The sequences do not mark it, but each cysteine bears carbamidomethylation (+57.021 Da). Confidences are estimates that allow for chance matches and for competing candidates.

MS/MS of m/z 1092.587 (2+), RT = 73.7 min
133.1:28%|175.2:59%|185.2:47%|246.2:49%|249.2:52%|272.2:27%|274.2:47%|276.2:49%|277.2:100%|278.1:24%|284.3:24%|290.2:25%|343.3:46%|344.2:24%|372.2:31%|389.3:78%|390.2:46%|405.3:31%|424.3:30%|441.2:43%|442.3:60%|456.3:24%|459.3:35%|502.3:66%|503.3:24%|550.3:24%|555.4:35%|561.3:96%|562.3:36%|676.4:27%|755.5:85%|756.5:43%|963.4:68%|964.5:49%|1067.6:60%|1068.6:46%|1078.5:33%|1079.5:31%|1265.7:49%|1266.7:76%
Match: AIVTGLYNSPTPTNPGVLVDR [secure]
Formula: C97H158N26O31; Monoisotopic mass: 2183.1586 Da; Share of listed intensity explained: 42%; Backbone bonds with an ion: 11 of 20; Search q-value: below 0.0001; Taxon: Salmonella phage; Neutral mass: 2183.159 Da
Peak annotations:
175.2: y1
290.2: y2
389.3: y3
502.3: y4
755.5: y7
1067.6: y10
1265.7: y12
185.2: b2
284.3: b3
442.3: b5
555.4: b6
272.2: y2-H2O
424.3: b5-H2O
503.3: y4 iso1
756.5: y7 iso1
1068.6: y10 iso1

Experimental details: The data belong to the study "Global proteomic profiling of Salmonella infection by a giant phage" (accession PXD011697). Organism: Salmonella phage SPN3US. Recorded for this sample: material: cells; medium: M9CA medium with glucose. Proteolytic enzyme: trypsin. MS/MS acquired on Orbitrap Fusion Lumos. Fragment m/z values are accurate only to about 0.5.